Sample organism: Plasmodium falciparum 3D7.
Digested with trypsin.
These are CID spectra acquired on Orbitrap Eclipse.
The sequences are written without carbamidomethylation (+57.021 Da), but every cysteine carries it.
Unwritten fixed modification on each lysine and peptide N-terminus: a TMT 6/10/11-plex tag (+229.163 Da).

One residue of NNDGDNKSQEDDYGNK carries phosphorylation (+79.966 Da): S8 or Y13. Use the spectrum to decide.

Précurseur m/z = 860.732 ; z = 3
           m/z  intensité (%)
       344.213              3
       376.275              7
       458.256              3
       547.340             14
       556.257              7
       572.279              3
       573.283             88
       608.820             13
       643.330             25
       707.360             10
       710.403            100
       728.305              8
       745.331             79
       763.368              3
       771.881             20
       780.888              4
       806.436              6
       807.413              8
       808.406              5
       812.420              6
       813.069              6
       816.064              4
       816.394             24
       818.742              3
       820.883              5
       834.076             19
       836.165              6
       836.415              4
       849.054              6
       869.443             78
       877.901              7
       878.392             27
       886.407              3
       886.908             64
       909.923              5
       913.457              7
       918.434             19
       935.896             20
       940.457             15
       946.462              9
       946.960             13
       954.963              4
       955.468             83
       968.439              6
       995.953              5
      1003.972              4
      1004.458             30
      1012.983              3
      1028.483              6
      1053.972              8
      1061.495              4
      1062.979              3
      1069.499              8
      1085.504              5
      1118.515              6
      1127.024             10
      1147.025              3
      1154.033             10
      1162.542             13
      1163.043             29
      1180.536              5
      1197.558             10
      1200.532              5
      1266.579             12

The observation of y4+ at 710.403, b12++ at 935.896 and y6+ at 940.457 is consistent with S8 and inconsistent with Y13. The modification is placed on S8, which gives NNDGDNKS(+79.97)QEDDYGNK.

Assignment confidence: 0.99
Ion assignments: 344.21 is b1+ | 376.28 is y1+ | 458.26 is b2+ | 547.34 is y3+ | 556.26 is b3-NH3+ | 573.28 is b3+ | 608.82 is b7++ | 643.33 is b8-H3PO4++ | 707.36 is b9-H3PO4++ | 710.40 is y4+ | 728.31 is b5-NH3+ | 745.33 is b5+ | 771.88 is b10-H3PO4++ | 807.41 is y5-H2O+ | 808.41 is y5-NH3+ | 812.42 is y10-H3PO4++ | 869.44 is y11-H3PO4++ | 886.91 is b12-H3PO4++ | 909.92 is y11-NH3++ | 918.43 is y11++ | 935.90 is b12++ | 940.46 is y6+ | 955.47 is y13-H3PO4++ | 968.44 is b13-H3PO4++ | 995.95 is y13-NH3++ | 1004.46 is y13++ | 1012.98 is y14-H3PO4++ | 1053.97 is b15-H3PO4++ | 1069.50 is y7+ | 1180.54 is y8-NH3+ | 1197.56 is y8+ | 1266.58 is y9-H3PO4+